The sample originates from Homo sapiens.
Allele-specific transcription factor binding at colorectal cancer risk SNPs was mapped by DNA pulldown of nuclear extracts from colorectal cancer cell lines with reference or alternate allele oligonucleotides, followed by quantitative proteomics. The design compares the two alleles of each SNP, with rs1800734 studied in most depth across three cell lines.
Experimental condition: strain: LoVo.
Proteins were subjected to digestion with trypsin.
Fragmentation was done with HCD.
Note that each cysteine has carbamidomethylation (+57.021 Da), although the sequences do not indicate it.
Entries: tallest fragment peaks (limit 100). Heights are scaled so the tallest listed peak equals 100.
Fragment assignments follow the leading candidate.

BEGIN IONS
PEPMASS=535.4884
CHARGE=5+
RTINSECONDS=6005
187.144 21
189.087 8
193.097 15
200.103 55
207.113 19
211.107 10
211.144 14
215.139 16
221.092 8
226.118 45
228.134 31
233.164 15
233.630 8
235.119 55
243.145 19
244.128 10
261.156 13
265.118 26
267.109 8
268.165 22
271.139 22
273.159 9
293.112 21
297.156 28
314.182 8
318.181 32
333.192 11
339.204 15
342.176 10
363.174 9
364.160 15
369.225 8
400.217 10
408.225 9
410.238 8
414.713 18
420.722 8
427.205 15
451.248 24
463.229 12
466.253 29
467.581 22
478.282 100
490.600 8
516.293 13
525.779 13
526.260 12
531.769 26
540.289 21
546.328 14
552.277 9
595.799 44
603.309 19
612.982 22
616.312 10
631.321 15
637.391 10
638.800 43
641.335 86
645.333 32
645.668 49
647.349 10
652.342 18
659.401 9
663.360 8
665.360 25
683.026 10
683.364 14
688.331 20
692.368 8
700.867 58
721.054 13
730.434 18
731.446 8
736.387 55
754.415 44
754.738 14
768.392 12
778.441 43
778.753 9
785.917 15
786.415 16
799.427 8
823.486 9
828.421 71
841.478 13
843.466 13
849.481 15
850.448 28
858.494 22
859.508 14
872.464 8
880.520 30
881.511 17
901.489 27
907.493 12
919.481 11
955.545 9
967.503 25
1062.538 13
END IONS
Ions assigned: y4 at 466.253 | y4++ at 233.630 | y5 at 603.309 | y7 at 828.421 | y7++ at 414.713 | y9 at 1062.538 | y9++ at 531.769 | y11++ at 595.799 | y12++ at 652.342 | y13++ at 700.867 | y13+++ at 467.581 | y14++ at 736.387 | y15++ at 785.917 | y16++ at 850.448 | y17+++ at 612.982 | y18++ at 967.503 | y18+++ at 645.333 | y19+++ at 683.026 | y21+++ at 754.415 | b3 at 200.103 | b4 at 271.139 | b5 at 342.176 | a4 at 243.145 | a5 at 314.182 | int(GAP) at 226.118 | int(AAT) at 244.128 | int(VAP) at 268.165 | int(APLG) at 339.204 | int(HPQ) at 363.174 | int(PHE) at 364.160 | int(PHEV) at 463.229 | int(PHEVAP) at 631.321 | y18+++ isotope at 645.668 | y19+++ isotope at 683.364 | y15++ isotope at 786.415
Leading candidate: AGAAAATLLPHEVAPLGAPHPQHPHGR
Match probability: 0.99
Calculated mass: 2672.4048 Da; Error: +0.3 ppm; Matched intensity: 43%; Protein match: Class E basic helix-loop-helix protein 41 (BHLHE41, Q9C0J9); Location: 426-452; Taxon: Homo sapiens; Precursor neutral mass: 2672.406 Da